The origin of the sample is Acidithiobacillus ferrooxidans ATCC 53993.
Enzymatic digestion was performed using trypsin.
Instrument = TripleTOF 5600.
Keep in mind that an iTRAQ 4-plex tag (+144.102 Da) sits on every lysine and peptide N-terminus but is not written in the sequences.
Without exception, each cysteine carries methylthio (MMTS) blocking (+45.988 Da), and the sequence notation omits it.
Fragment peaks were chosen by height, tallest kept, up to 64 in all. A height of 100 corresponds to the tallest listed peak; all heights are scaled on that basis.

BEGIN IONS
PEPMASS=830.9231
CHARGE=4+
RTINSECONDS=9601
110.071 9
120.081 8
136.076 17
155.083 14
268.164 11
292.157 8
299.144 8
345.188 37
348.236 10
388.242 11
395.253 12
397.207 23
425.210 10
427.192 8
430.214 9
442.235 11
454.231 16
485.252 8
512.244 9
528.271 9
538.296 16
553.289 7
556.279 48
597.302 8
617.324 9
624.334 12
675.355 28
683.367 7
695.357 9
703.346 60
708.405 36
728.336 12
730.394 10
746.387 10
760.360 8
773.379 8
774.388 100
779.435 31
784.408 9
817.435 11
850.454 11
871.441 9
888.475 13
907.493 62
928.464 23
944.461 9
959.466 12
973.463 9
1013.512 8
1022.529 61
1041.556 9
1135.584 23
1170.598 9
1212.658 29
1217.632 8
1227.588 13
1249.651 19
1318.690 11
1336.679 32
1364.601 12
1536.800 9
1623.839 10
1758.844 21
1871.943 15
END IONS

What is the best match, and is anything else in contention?
AEPNFAPGLEGVAATQSSISNIDGAAGLLSYR (confidence 99%)

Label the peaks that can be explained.
120.081 [immonium F], 136.076 [immonium Y], 155.083 [int(PG)], 268.164 [int(PGL)], 345.188 [b2], 397.207 [int(PGLE)], 425.210 [y3], 442.235 [b3], 454.231 [int(PGLEG)], 538.296 [y4], 556.279 [b4], 675.355 [a5], 703.346 [b5], 708.405 [y6], 774.388 [b6], 779.435 [y7], 871.441 [b7], 907.493 [y9], 928.464 [b8], 1022.529 [y10], 1041.556 [b9], 1170.598 [b10], 1249.651 [y12], 1318.690 [y13-H2O], 1336.679 [y13], 1536.800 [y15], 1623.839 [y16], 1871.943 [b18]

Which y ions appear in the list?
y3, y4, y6, y7, y9, y10, y12, y13, y15 and y16.